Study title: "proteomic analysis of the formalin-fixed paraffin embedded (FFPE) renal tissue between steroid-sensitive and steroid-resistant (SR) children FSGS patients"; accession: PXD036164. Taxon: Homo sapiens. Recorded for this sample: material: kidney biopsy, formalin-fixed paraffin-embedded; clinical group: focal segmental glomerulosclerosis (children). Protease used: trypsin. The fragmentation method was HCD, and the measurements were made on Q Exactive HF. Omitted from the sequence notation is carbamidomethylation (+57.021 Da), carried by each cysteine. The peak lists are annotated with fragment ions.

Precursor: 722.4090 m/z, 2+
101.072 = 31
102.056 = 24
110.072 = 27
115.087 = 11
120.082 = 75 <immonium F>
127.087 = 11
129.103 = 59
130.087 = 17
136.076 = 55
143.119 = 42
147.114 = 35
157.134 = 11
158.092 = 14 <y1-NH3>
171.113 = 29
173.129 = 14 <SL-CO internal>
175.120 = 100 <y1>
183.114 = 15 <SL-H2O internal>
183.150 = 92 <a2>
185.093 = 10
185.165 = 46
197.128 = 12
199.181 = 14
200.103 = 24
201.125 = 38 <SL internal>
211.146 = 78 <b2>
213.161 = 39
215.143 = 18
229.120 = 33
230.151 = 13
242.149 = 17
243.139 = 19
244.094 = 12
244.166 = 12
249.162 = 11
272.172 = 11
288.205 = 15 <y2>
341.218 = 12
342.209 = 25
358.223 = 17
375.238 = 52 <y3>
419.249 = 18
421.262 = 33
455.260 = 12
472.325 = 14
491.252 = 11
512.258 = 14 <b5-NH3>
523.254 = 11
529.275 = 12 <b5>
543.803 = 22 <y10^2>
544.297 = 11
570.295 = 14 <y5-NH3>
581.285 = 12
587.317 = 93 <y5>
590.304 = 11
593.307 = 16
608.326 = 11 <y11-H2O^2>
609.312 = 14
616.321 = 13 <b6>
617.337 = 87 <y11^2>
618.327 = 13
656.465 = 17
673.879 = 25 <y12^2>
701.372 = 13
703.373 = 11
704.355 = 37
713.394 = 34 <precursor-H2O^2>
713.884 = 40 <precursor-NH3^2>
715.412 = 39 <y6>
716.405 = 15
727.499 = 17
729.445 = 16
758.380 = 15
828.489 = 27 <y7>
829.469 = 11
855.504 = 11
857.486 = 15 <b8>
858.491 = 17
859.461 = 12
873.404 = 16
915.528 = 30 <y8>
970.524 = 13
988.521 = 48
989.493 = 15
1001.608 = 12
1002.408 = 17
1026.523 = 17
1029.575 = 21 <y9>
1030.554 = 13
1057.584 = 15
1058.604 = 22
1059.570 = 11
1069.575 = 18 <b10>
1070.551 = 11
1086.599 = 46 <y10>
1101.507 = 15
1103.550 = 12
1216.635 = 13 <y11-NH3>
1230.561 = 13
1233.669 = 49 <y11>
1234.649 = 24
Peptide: PLFGNSLKPDSLR
Match confidence: high
Not ruled out: none close
PTMs: none
Elemental formula: C65H106N18O19
Calculated mass: 1442.7882 Da
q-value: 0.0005
Protein: Aldo-keto reductase family 7 member A3 (AKR7A3, O95154)
Position in protein: 80-92
Peptide ends: one end was not made by the enzyme
Order taken from the database: P9-D10